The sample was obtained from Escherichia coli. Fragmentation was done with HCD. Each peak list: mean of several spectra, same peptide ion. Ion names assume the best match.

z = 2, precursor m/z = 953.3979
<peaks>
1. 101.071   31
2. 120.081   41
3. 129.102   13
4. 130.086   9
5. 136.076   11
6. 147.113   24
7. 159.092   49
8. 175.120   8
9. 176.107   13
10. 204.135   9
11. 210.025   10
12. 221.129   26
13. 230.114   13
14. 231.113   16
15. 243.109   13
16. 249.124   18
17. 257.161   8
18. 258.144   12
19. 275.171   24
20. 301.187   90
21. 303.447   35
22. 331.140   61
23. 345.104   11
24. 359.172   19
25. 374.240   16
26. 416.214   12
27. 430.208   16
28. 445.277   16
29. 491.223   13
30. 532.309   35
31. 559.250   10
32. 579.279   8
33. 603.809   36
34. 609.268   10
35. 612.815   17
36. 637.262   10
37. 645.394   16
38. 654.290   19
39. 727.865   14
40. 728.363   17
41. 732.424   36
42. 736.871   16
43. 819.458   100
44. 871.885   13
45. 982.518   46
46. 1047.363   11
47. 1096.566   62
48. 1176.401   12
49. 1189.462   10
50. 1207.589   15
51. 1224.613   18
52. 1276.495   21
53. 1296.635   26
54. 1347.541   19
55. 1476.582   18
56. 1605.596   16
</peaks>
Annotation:
147.11 → y1 +K
204.14 → y2 +G
301.19 → y3 +P
416.21 → y4 +D
579.28 → y5 +Y
1189.46 → y10
1276.50 → y11 +S
1347.54 → y12 +A
1476.58 → y13 +E
331.14 → b3 +SGW
430.21 → b4 +V
559.25 → b5 +E
1605.60 → b14
129.10 → y1-H2O
130.09 → y1-NH3
345.10 → int DND
136.08 → imm(Y)
159.09 → imm(W)
Best candidate: SGWVEASDNDEHYDPGK - 0.99
Monoisotopic mass: 1904.7813 Da; Intensity explained: 32%; Cleavages seen: 10 of 16